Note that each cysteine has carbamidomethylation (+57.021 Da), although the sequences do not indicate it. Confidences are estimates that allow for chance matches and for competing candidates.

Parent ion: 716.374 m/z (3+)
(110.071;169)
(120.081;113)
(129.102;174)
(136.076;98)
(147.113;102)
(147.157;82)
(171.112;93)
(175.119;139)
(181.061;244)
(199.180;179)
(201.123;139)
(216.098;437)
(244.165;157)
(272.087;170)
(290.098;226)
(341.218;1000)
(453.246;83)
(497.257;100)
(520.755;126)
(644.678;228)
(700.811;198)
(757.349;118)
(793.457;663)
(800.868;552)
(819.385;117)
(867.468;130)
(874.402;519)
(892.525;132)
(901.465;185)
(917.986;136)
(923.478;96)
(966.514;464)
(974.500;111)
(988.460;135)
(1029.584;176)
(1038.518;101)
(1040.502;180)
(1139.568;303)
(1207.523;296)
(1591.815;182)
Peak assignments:
y1+: 147.113
y2+: 244.165
y3+: 341.218
y3++: 171.112
y7+: 793.457
y8+: 892.525
y9+: 1029.584
y16++: 867.468
y17++: 917.986
y18++: 966.514
y18+++: 644.678
b2+: 216.098
y1-H2O+: 129.102
SL internal: 201.123
PNLQ internal: 453.246
immonium H: 110.071
Ranking:
#1 SQPTNSTTTSLHVPNLQPPK, 90%
Theoretical neutral mass: 2146.1018 Da
Bond coverage: 9 of 19
Specificity: one end was not made by the enzyme

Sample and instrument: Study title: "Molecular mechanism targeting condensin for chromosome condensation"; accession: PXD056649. The sample derives from Saccharomyces cerevisiae. Conditions of this sample: material: recombinant full-length Sgo1 with condensin holo-complex; treatment: BS3 crosslinking; extract: gel band, GluC then trypsin digest. The peptides result from digestion with trypsin. The experiment used Orbitrap Fusion Lumos as its mass spectrometer.